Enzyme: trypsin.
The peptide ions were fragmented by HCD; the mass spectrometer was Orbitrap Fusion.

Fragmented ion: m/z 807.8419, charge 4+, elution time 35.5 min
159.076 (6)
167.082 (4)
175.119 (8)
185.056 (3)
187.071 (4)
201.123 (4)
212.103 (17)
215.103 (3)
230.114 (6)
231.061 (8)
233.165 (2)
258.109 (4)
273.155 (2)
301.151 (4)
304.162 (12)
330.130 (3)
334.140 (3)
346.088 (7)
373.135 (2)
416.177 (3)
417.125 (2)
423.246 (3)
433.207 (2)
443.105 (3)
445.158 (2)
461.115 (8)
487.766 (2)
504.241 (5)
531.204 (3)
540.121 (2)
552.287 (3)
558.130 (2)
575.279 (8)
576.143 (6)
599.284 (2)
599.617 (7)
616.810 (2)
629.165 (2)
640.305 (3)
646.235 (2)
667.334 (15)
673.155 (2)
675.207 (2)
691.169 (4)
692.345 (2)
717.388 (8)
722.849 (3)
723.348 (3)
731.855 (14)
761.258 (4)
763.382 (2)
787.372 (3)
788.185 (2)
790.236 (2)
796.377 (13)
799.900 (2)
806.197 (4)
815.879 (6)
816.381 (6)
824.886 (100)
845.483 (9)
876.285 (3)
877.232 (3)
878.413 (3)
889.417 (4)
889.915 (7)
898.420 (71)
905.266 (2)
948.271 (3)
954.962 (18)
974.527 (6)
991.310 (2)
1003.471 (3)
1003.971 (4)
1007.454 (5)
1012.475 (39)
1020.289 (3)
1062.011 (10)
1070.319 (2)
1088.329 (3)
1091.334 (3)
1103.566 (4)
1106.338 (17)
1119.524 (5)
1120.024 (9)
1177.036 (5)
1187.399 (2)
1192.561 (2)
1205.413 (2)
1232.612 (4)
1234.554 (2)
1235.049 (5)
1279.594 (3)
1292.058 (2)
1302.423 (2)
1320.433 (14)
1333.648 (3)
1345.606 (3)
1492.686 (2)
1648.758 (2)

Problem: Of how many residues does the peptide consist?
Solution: Length: 29 residues.

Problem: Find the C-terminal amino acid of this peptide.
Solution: R, arginine.

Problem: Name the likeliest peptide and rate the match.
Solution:
#1 ASAADDDDDDDVDLFGEETEEEKK[Methyl]AAEER, probability 85%

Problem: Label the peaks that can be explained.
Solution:
- b_2, 159.08
- y_1, 175.12
- int. AD, 187.07
- b_3-H2O, 212.10
- int. DV, 215.10
- b_3, 230.11
- int. DD, 231.06
- int. AAD, 258.11
- a_4, 273.16
- b_4, 301.15
- y_2, 304.16
- int. DDV, 330.13
- int. FGE, 334.14
- int. DDD, 346.09
- int. AADD, 373.14
- b_5, 416.18
- int. ADDD, 417.13
- y_7²⁺, 423.25
- y_3, 433.21
- int. DDDV, 445.16
- int. DDDD, 461.12
- y_8²⁺, 487.77
- y_4, 504.24
- b_6, 531.20
- y_9²⁺, 552.29
- y_5, 575.28
- y_15³⁺, 599.28
- y_10²⁺, 616.81
- b_7, 646.24
- y_11²⁺, 667.33
- y_6, 717.39
- y_12-H2O²⁺, 722.85
- y_12-NH3²⁺, 723.35
- y_12²⁺, 731.86
- b_8, 761.26
- y_13-H2O²⁺, 787.37
- y_13²⁺, 796.38
- y_14-H2O²⁺, 815.88
- y_14-NH3²⁺, 816.38
- y_14²⁺, 824.89
- y_7, 845.48
- b_9, 876.29
- y_15-H2O²⁺, 889.42
- y_15-NH3²⁺, 889.92
- y_15²⁺, 898.42
- y_16²⁺, 954.96
- y_8, 974.53
- b_10, 991.31
- y_17-H2O²⁺, 1003.47
- y_17-NH3²⁺, 1003.97
- y_17²⁺, 1012.48
- y_18²⁺, 1062.01
- b_11-H2O, 1088.33
- y_9, 1103.57
- b_11, 1106.34
- y_19²⁺, 1119.52
- y_19²⁺ 13C, 1120.02
- y_20²⁺, 1177.04
- b_12-H2O, 1187.40
- b_12, 1205.41
- y_10, 1232.61
- y_21²⁺, 1234.55
- y_21²⁺ 13C, 1235.05
- y_22²⁺, 1292.06
- b_13-H2O, 1302.42
- b_13, 1320.43
- y_11, 1333.65
- y_14, 1648.76

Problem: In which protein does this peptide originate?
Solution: Elongation factor 1-delta (O81918, Beta vulgaris), residues 98 to 126.

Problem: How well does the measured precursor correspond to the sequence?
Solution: The expected m/z is 807.8419, making the error 0.0 ppm.

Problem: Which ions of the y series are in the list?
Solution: y1, y2, y3, y4, y5, y6, y7, y8, y9, y10, y11, y12, y13, y14, y15, y16, y17, y18, y19, y20, y21 and y22.

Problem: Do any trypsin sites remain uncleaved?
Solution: 1 altogether: after K23.